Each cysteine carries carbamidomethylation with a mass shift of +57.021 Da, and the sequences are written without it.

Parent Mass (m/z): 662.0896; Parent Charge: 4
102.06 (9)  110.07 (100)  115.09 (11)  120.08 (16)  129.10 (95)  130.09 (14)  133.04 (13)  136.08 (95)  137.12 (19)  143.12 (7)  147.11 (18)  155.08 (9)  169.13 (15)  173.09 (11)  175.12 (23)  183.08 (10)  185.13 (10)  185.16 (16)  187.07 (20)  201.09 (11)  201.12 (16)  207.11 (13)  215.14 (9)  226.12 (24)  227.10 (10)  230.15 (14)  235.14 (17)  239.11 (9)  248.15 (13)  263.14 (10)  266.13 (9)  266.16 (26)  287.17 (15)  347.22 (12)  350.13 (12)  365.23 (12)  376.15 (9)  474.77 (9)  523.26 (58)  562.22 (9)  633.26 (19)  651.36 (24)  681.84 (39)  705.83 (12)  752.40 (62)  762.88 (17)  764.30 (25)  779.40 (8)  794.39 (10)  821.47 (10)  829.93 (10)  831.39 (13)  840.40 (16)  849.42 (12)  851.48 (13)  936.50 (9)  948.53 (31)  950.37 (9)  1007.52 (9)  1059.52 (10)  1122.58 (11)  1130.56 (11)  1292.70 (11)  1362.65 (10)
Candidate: HKVYACEVTHQGLSSPVTKSFNR, 99%
Peak annotations:
175.12  y1
523.26  y4
651.36  y5
752.40  y6
851.48  y7
948.53  y8
474.77  y8++
1122.58  y10
1292.70  y12
779.40  y14++
829.93  y15++
1059.52  y19++
266.16  b2
365.23  b3
705.83  b12++
849.42  b15++
248.15  b2-H2O
347.22  b3-H2O
840.40  b15-H2O++
201.12  int VT
230.15  int TK
235.14  int VY-CO
239.11  int TH
263.14  int VY
266.13  int HQ
102.06  immonium E
110.07  immonium H
120.08  immonium F
133.04  immonium C(cam)
136.08  immonium Y

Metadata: The specimen is from Homo sapiens. The sample: material: breast tumour tissue (FFPE) spiked with super-SILAC mix. The digesting enzyme was trypsin. Fragmented using HCD.